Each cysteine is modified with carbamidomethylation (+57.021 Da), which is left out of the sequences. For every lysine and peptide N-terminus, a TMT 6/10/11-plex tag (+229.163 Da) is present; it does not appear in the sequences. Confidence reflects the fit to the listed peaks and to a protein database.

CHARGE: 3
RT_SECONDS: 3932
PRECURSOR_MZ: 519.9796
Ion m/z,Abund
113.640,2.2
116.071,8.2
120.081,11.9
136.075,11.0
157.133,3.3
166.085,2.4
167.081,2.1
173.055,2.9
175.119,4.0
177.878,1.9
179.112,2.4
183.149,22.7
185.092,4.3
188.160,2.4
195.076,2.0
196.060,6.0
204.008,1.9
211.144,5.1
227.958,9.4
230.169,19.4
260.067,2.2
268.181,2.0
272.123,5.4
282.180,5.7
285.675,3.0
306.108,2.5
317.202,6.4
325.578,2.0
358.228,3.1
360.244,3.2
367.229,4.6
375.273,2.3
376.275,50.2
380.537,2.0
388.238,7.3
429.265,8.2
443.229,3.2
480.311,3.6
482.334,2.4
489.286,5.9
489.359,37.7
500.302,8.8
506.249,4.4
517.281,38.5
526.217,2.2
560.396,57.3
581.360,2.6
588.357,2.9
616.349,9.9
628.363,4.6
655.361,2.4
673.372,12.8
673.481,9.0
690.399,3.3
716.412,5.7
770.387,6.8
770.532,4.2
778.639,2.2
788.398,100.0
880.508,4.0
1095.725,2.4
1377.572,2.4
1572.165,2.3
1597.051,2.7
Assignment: SAEVGDPLALK
Confidence: confident
Modified residues: only the fixed ones
Elemental formula: C64[13C]8H122N14[15N]2O21
Error: -0.6 ppm
Intensity explained: 72%
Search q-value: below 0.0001
Organism: Drosophila melanogaster
Observed mass: 1556.917 Da
Order not shown by the fragments: none
Fragment assignments: 173.055 is internal-GD; 183.149 is internal-PL-CO; 211.144 is internal-PL; 230.169 is whole tag; 272.123 is internal-VGD; 282.180 is internal-PLA; 317.202 is b1; 360.244 is a2; 376.275 is y1; 388.238 is b2; 489.286 is a3; 489.359 is y2; 517.281 is b3; 560.396 is y3; 588.357 is a4; 616.349 is b4; 655.361 is b5-H2O; 673.372 is b5; 673.481 is y4; 770.387 is b6-H2O; 770.532 is y5; 788.398 is b6

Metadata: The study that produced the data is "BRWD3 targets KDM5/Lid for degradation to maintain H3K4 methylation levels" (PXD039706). Sample organism: Drosophila melanogaster. Conditions of this sample: material: embryos; time: 18-24 h after egg laying; extract: anti-HA immunoprecipitation; mixed conditions: BRWD3-HA IP and Oregon-R control IP, 3 replicates each. The digesting enzyme was trypsin. Peptides were fragmented with HCD and the spectra were recorded on Orbitrap Fusion.